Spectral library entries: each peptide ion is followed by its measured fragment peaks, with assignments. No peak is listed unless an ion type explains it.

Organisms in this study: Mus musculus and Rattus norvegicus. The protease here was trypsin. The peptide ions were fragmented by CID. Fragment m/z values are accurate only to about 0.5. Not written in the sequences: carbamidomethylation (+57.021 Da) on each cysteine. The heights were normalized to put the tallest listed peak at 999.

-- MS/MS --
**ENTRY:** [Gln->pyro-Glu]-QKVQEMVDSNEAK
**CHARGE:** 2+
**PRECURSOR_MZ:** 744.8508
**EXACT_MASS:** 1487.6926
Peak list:
321.2; 188 b3-H2O
339.2; 141 b3
450.2; 139 b4-NH3
467.3; 120 b4
548.3; 598 y5
596.3; 159 b5
646.3; 129 y6-NH3
663.3; 929 y6
664.3; 102 y6 isotope
709.4; 242 b6-H2O
710.3; 336 b6-NH3
762.4; 591 y7
826.4; 260 b7
893.4; 999 y8
941.5; 365 b8
1004.4; 140 y9-H2O
1022.5; 707 y9
1133.6; 254 y10-NH3
1150.6; 331 y10
1249.6; 241 y11
1271.6; 170 b11
Probability correct: 99%

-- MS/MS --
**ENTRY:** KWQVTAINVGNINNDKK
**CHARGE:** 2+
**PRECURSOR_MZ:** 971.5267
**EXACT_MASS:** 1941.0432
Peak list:
315.2; 105 b2
542.2; 146 b4
618.4; 138 y5
714.4; 127 b6
731.4; 149 y6
809.5; 101 b7-H2O
827.4; 325 b7
885.4; 156 y8-NH3
902.5; 659 y8
903.4; 162 y8 isotope
907.6; 999 y16^2+
941.5; 161 b8
1001.6; 256 y9
1040.6; 324 b9
1041.6; 144 b9 isotope
1097.7; 125 b10
1098.6; 293 y10-NH3
1099.4; 123 y10-NH3 isotope
1115.6; 975 y10
1116.6; 423 y10 isotope
1211.6; 232 b11
1228.6; 442 y11
1229.7; 174 y11 isotope
1299.7; 413 y12
1300.7; 271 y12 isotope
1324.8; 190 b12
1383.7; 118 y13-NH3
1400.7; 555 y13
1401.7; 242 y13 isotope
1499.9; 263 y14
1500.8; 150 y14 isotope
1610.9; 106 y15-NH3
1667.9; 263 b15
1668.9; 199 b15 isotope
Probability correct: 99%

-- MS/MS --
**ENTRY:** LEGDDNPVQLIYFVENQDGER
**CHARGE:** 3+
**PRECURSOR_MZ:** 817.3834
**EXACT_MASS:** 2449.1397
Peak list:
361.2; 181 y3
476.1; 239 y4
541.2; 133 b10^2+
597.8; 588 b11^2+
604.3; 262 y5
628.9; 253 y10^2+
644.2; 176 b6
679.5; 999 b12^2+
718.3; 977 y6
719.3; 272 y6 isotope
753.1; 376 b13^2+
830.3; 268 y7-NH3
847.3; 797 y7
848.4; 389 y7 isotope
946.5; 533 y8
947.4; 316 y8 isotope
968.5; 323 b9
969.4; 149 b9 isotope
988.5; 354 b17^2+
1081.5; 446 b10
1093.5; 292 y9
1194.5; 620 b11
1195.5; 341 b11 isotope
1256.5; 141 y10
1357.7; 306 b12
Probability correct: 99%